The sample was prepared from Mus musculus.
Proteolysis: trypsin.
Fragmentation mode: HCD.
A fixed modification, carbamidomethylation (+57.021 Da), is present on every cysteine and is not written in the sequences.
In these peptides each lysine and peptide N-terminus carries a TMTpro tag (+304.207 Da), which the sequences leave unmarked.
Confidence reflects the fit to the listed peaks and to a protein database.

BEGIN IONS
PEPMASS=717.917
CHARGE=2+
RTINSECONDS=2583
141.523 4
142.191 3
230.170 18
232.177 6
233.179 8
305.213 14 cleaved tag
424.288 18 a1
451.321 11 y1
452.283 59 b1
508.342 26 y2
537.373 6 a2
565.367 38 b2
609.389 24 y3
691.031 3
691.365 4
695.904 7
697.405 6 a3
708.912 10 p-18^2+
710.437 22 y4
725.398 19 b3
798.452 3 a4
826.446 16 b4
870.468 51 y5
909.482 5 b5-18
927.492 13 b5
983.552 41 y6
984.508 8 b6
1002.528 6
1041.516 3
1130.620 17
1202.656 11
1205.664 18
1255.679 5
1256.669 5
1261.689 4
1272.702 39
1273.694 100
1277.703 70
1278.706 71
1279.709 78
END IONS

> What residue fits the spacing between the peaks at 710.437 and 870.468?
The two peaks differ by 160.031; this matches cysteine (C) with carbamidomethylation, residue mass 160.031.

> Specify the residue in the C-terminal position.
Lysine (K).

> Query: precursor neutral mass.
Result 1433.819 Da; calc: (m/z − 1.00728) × 2.

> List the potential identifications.
FICTTGK
Estimated confidence: 0.99

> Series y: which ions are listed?
y1, y2, y3, y4, y5 and y6.

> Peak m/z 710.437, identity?
The ion at m/z 710.437 is y4, corresponding to the last 4 residues (TTGK), charge 1+.

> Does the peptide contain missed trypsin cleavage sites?
None present.